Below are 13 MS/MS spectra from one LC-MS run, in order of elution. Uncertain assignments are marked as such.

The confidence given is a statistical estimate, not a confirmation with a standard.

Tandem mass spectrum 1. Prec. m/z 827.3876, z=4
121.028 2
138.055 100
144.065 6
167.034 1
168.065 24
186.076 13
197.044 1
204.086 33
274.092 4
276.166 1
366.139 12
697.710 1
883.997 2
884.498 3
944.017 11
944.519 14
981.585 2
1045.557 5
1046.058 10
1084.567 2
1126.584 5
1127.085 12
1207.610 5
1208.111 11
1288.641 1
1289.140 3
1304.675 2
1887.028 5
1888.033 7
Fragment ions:
- HexNAc fragment oxonium, 138.055
- HexNAc fragment oxonium, 144.065
- HexNAc-2H2O oxonium, 168.065
- HexNAc-H2O oxonium, 186.076
- HexNAc oxonium, 204.086
- y2, 276.166
- HexHexNAc oxonium, 366.139
- Y1++, 944.017
- Y1++ iso1, 944.519
- b3, 981.585
- Y2++, 1045.557
- Y2++ iso1, 1046.058
- Y3++, 1126.584
- Y3++ iso1, 1127.085
- Y4++, 1207.610
- Y4++ iso1, 1208.111
- Y5++, 1288.641
- Y1, 1887.028
- Y1 iso1, 1888.033
Putative peptide: [+304.2071]-K[+304.2071]EDALN[+1622.5816]ETR
Posterior probability: 0.90
Precursor mass error: -1.6 ppm | Intensity explained: 93% | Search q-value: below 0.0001 | Source protein: Clusterin (CLU, P10909)

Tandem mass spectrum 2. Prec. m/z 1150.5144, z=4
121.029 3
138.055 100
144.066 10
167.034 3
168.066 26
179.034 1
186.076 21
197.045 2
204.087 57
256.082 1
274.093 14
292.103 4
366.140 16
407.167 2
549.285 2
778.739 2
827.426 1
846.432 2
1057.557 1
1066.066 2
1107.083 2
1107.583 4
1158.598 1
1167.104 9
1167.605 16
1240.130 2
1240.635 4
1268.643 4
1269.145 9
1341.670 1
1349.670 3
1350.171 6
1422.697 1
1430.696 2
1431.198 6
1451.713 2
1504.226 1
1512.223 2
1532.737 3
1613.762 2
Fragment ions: nothing assigned
Putative peptide: none found

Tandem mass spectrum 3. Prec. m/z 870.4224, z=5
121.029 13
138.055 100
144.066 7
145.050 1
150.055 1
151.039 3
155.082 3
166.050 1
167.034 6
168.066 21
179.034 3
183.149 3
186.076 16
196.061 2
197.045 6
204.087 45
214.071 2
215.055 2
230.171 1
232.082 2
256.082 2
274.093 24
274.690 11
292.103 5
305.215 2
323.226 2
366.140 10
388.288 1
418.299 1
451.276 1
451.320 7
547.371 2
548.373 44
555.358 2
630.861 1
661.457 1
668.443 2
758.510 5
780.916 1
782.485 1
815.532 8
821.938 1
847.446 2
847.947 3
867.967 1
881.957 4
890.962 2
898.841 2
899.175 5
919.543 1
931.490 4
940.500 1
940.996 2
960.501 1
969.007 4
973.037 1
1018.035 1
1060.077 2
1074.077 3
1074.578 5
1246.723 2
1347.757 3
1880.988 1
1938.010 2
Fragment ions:
- HexNAc fragment oxonium, 138.055
- HexNAc fragment oxonium, 144.066
- int(GP), 155.082
- HexNAc-2H2O oxonium, 168.066
- HexNAc-H2O oxonium, 186.076
- HexNAc oxonium, 204.087
- NeuAc-H2O oxonium, 274.093
- y2++, 274.690
- NeuAc oxonium, 292.103
- intact tag, 305.215
- HexHexNAc oxonium, 366.140
- b1, 418.299
- y1, 451.320
- y2, 548.373
- b2, 555.358
- b8++, 630.861
- y3, 661.457
- b3, 668.443
- y4, 758.510
- b11-NH3++, 780.916
- b4, 782.485
- y5, 815.532
- Y1+++, 898.841
- b5, 919.543
- Y4+++, 1074.578
- Y1++, 1347.757
Putative peptide: [+304.2071]-LHINHNNLTESVGPLPK[+304.2071] plus an N-glycan near 1857 Da; its composition is open
Posterior probability: 0.90

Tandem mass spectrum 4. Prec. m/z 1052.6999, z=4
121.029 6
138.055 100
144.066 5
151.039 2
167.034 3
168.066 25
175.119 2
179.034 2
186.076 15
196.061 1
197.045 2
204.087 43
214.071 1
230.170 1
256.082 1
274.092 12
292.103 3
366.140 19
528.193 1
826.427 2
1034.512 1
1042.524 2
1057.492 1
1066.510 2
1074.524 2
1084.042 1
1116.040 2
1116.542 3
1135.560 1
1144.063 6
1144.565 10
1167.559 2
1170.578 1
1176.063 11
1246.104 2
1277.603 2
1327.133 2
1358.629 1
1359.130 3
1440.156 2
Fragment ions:
- HexNAc fragment oxonium, 138.055
- HexNAc fragment oxonium, 144.066
- HexNAc-2H2O oxonium, 168.066
- y1, 175.119
- HexNAc-H2O oxonium, 186.076
- HexNAc oxonium, 204.087
- NeuAc-H2O oxonium, 274.092
- NeuAc oxonium, 292.103
- HexHexNAc oxonium, 366.140
- Hex2HexNAc oxonium, 528.193
- b5, 826.427
- b7, 1057.492
- y9-NH3, 1074.524
- y10-H2O, 1144.565
- b8, 1170.578
- Y1++, 1176.063
- Y2++, 1277.603
- Y3++, 1358.629
- Y3++ iso1, 1359.130
Putative peptide: [+304.2071]-GTFTDC[+57.0215]ALANM[+15.9949]TEQIR carrying about 2060 Da of N-glycan of unsettled composition
Posterior probability: 0.90

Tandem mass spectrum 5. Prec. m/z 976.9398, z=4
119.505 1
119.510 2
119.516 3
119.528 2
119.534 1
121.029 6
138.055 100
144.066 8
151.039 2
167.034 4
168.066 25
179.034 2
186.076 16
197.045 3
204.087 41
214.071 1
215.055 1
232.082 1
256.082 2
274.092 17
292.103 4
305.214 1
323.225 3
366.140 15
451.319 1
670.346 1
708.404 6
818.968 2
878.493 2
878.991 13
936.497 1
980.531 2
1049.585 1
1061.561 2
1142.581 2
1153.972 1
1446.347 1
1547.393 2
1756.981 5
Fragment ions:
- HexNAc fragment oxonium, 138.055
- HexNAc fragment oxonium, 144.066
- HexNAc-2H2O oxonium, 168.066
- HexNAc-H2O oxonium, 186.076
- HexNAc oxonium, 204.087
- NeuAc-H2O oxonium, 274.092
- NeuAc oxonium, 292.103
- intact tag, 305.214
- HexHexNAc oxonium, 366.140
- y1, 451.319
- y3, 708.404
- Y1++, 878.991
- Y2++, 980.531
- Y3++, 1061.561
- Y4++, 1142.581
- Y1, 1756.981
Putative peptide: [+304.2071]-GGNVTLPC[+57.0215]K[+304.2071] with an N-glycan of about 2351 Da, composition not settled
Posterior probability: 0.90

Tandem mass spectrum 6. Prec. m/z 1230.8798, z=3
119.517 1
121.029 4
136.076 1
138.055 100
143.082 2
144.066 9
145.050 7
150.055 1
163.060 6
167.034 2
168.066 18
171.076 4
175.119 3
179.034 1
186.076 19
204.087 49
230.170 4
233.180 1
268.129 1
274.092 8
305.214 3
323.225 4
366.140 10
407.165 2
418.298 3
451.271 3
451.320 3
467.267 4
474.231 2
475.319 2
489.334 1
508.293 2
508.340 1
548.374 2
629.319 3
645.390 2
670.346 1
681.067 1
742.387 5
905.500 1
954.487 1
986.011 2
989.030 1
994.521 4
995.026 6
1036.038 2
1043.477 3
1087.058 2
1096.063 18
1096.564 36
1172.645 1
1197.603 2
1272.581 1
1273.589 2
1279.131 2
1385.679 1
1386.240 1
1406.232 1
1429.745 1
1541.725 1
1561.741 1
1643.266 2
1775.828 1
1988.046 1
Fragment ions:
- immonium Y, 136.076
- HexNAc fragment oxonium, 138.055
- HexNAc fragment oxonium, 144.066
- HexNAc-2H2O oxonium, 168.066
- y1, 175.119
- HexNAc-H2O oxonium, 186.076
- HexNAc oxonium, 204.087
- intact tag, 305.214
- HexHexNAc oxonium, 366.140
- b1, 418.298
- y3, 451.271
- b2, 489.334
- y5, 742.387
- Y0++, 994.521
- Y0++ iso1, 995.026
- y8, 1043.477
- Y1++, 1096.063
- Y1++ iso1, 1096.564
- Y2++, 1197.603
- y10, 1272.581
- y10 iso1, 1273.589
- y11, 1385.679
- Y0, 1988.046
Putative peptide: [+304.2071]-LAN[+1702.5813]LTQGEDQYYLR
Posterior probability: 0.90
Precursor mass error: +0.7 ppm | Intensity explained: 77% | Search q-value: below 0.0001 | Source protein: Clusterin (CLU, P10909)

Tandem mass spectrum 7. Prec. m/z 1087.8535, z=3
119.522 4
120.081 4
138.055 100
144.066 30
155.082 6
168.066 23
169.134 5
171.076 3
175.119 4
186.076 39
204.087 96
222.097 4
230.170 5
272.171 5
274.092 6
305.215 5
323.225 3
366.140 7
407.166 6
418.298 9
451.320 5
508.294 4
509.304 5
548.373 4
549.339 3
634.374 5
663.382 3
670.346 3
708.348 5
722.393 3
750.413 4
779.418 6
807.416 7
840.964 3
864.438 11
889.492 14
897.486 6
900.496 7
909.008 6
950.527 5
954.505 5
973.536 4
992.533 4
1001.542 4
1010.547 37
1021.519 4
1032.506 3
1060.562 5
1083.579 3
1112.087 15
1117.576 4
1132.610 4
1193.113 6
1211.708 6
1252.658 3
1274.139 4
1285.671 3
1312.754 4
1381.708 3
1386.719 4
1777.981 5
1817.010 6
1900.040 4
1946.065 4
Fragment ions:
- HexNAc fragment oxonium, 138.055
- HexNAc fragment oxonium, 144.066
- HexNAc-2H2O oxonium, 168.066
- y1, 175.119
- HexNAc-H2O oxonium, 186.076
- HexNAc oxonium, 204.087
- y2, 272.171
- intact tag, 305.215
- HexHexNAc oxonium, 366.140
- b1, 418.298
- b3, 634.374
- Y0++, 909.008
- Y1++, 1010.547
- Y1+Fuc++, 1083.579
- Y2++, 1112.087
- b8-NH3, 1117.576
- Y3++, 1193.113
- Y4++, 1274.139
- y13-H2O, 1381.708
- Y0, 1817.010
Putative peptide: [+304.2071]-ITDIEN[+1444.5339]GSLANIPR
Posterior probability: 0.90
Precursor mass error: +1.0 ppm | Intensity explained: 66% | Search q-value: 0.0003 | Source protein: Asporin (ASPN, Q9BXN1)

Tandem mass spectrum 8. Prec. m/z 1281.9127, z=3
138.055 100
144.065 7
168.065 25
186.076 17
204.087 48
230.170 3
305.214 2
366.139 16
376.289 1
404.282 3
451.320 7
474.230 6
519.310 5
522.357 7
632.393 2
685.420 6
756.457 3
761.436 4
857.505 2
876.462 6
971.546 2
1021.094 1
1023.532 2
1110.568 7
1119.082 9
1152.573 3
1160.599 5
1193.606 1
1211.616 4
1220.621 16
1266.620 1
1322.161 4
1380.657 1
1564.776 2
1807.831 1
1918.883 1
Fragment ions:
- HexNAc fragment oxonium, 138.055
- HexNAc fragment oxonium, 144.065
- HexNAc-2H2O oxonium, 168.065
- HexNAc-H2O oxonium, 186.076
- HexNAc oxonium, 204.087
- intact tag, 305.214
- HexHexNAc oxonium, 366.139
- a1, 376.289
- b1, 404.282
- y1, 451.320
- b2, 519.310
- y2, 522.357
- b3, 632.393
- y3, 685.420
- y4, 756.457
- b4, 761.436
- y5, 857.505
- b5, 876.462
- y6, 971.546
- b6, 1023.532
- Y0++, 1119.082
- b7, 1152.573
- Y1++, 1220.621
- b8, 1266.620
- Y2++, 1322.161
- b9, 1380.657
Putative peptide: [+304.2071]-VDLEDFENNTAYAK[+304.2071] with an N-glycan of about 1607 Da, composition not settled
Posterior probability: 0.90

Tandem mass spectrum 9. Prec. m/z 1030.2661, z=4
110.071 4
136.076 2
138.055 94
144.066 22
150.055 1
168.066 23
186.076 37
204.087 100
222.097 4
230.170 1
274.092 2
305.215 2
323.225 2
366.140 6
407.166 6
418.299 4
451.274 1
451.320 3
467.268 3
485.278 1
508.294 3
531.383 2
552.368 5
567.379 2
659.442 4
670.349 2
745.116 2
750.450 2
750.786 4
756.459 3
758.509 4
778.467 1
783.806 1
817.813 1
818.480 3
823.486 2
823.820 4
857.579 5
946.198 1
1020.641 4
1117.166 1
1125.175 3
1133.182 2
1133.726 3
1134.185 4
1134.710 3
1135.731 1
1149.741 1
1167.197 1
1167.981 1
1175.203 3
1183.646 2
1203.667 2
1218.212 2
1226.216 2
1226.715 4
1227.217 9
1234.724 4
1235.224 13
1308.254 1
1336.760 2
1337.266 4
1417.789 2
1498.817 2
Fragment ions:
- immonium H, 110.071
- immonium Y, 136.076
- HexNAc fragment oxonium, 138.055
- HexNAc fragment oxonium, 144.066
- HexNAc-2H2O oxonium, 168.066
- HexNAc-H2O oxonium, 186.076
- HexNAc oxonium, 204.087
- intact tag, 305.215
- HexHexNAc oxonium, 366.140
- b1, 418.299
- y1, 451.320
- b2, 531.383
- y2, 552.368
- b3, 659.442
- Y0+++, 750.786
- b4, 758.509
- Y1+++, 818.480
- b5, 857.579
- b6, 1020.641
- b7, 1133.726
- Y1++, 1227.217
Putative peptide: [+304.2071]-LLQVVYLHSNN[+1866.6875]ITK[+304.2071] selected as M+1
Posterior probability: 0.90
Intensity explained: 76% | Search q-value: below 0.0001 | Source protein: Biglycan (BGN, P21810)

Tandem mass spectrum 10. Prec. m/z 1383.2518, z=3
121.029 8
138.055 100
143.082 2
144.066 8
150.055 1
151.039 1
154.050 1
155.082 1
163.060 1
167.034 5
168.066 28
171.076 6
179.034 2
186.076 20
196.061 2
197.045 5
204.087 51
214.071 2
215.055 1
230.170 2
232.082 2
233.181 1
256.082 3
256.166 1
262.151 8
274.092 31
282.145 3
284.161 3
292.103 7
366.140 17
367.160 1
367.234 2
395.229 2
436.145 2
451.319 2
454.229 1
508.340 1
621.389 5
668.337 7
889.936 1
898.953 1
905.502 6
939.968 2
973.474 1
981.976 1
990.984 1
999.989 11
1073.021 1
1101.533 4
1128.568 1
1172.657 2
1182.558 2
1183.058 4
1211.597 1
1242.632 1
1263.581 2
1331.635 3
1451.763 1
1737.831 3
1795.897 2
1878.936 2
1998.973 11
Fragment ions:
- HexNAc fragment oxonium, 138.055
- HexNAc fragment oxonium, 144.066
- HexNAc-2H2O oxonium, 168.066
- HexNAc-H2O oxonium, 186.076
- HexNAc oxonium, 204.087
- y2, 262.151
- NeuAc-H2O oxonium, 274.092
- NeuAc oxonium, 292.103
- HexHexNAc oxonium, 366.140
- y6, 668.337
- y9, 973.474
- Y1++, 999.989
- Y1+Fuc++, 1073.021
- y10, 1101.533
- b7, 1128.568
- Y3++, 1182.558
- Y3++ iso1, 1183.058
- Y4++, 1263.581
- Y0, 1795.897
- Y1, 1998.973
Putative peptide: [+304.2071]-FEN[+2350.8304]QTGFPPPDSR selected as M+1
Posterior probability: 0.90
Intensity explained: 77% | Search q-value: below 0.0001 | Source protein: Versican core protein (VCAN, P13611)

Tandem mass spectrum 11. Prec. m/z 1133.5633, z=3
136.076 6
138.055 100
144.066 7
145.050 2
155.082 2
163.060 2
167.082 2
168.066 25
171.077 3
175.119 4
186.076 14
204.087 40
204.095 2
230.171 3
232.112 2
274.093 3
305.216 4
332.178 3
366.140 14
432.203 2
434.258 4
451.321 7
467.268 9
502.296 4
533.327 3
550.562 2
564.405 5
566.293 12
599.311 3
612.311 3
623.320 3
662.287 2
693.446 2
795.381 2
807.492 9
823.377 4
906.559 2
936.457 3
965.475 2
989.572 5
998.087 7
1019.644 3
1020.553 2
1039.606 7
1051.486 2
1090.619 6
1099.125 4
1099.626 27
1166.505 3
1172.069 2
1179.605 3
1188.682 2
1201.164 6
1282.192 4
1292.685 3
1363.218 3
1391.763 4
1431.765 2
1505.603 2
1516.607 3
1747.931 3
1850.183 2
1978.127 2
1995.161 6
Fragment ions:
- HexNAc fragment oxonium, 138.055
- HexNAc fragment oxonium, 144.066
- HexNAc-2H2O oxonium, 168.066
- HexNAc-H2O oxonium, 186.076
- HexNAc oxonium, 204.087
- intact tag, 305.216
- HexHexNAc oxonium, 366.140
- b1, 434.258
- y1, 451.321
- b2, 533.327
- y2, 564.405
- y3, 693.446
- y4, 807.492
- y5, 906.559
- Y0++, 998.087
- y6, 1019.644
- Y1++, 1099.626
- b8, 1188.682
- Y2++, 1201.164
- Y3++, 1282.192
- Y4++, 1363.218
- b10, 1431.765
- Y0, 1995.161
Putative peptide: [+304.2071]-EVNDTLLVNELK[+304.2071] with an N-glycan of about 1404 Da, composition not settled
Posterior probability: 0.90

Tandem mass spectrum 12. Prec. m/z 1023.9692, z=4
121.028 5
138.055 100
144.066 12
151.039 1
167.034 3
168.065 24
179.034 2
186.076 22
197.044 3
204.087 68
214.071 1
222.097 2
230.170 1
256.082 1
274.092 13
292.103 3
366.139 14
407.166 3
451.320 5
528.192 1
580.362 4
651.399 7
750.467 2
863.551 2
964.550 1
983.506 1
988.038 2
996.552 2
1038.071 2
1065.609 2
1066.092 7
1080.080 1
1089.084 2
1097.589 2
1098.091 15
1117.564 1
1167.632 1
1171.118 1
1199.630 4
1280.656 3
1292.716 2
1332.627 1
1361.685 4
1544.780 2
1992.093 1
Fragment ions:
- HexNAc fragment oxonium, 138.055
- HexNAc fragment oxonium, 144.066
- HexNAc-2H2O oxonium, 168.065
- HexNAc-H2O oxonium, 186.076
- HexNAc oxonium, 204.087
- NeuAc-H2O oxonium, 274.092
- NeuAc oxonium, 292.103
- HexHexNAc oxonium, 366.139
- y1, 451.320
- Hex2HexNAc oxonium, 528.192
- y2, 580.362
- y3, 651.399
- y4, 750.467
- y5, 863.551
- Y0++, 996.552
- y7, 1065.609
- Y1++, 1098.091
- Y1+Fuc++, 1171.118
- Y2++, 1199.630
- Y3++, 1280.656
- Y4++, 1361.685
- Y0, 1992.093
Putative peptide: [+304.2071]-N[+2100.7615]M[+15.9949]TLFSDLVAEK[+304.2071]
Posterior probability: 0.90
Precursor mass error: -0.8 ppm | Intensity explained: 87% | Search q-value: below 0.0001 | Source protein: Collagen alpha-2(VI) chain (COL6A2, P12110)

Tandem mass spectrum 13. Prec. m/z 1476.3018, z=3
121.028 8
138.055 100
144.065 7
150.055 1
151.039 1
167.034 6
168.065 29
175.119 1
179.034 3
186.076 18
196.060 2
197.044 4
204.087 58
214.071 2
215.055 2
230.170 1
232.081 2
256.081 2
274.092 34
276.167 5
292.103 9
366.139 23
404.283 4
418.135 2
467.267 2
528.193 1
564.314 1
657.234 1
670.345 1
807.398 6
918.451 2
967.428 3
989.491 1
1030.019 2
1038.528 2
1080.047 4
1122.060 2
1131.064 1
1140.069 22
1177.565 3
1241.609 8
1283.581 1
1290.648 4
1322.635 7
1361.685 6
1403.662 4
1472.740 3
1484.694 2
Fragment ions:
- HexNAc fragment oxonium, 138.055
- HexNAc fragment oxonium, 144.065
- HexNAc-2H2O oxonium, 168.065
- y1, 175.119
- HexNAc-H2O oxonium, 186.076
- HexNAc oxonium, 204.087
- y2, 276.167
- HexHexNAc oxonium, 366.139
- b1, 404.283
- Hex2HexNAc oxonium, 528.193
- b2, 564.314
- b4, 807.398
- b5, 967.428
- Y0++, 1038.528
- Y1++, 1140.069
- b7, 1177.565
- Y2++, 1241.609
- b8, 1290.648
- Y3++, 1322.635
- b9, 1361.685
- Y4++, 1403.662
- Y5++, 1484.694
Putative peptide: [+304.2071]-VC[+57.0215]QDC[+57.0215]PLLAPLNDTR, glycosylated (about 2351 Da of glycan, composition uncertain)
Posterior probability: 0.90

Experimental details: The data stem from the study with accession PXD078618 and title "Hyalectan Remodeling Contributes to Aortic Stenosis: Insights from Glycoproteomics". Sample from Homo sapiens. The sample: material: aortic valve leaflet; extract: guanidine HCl extract, glycopeptide enriched (HILIC-Z); multiplexed groups: control valve, noncalcified and calcified regions of diseased valve, pooled reference. Protease used: trypsin. MS/MS on Orbitrap Ascend, fragmentation by HCD.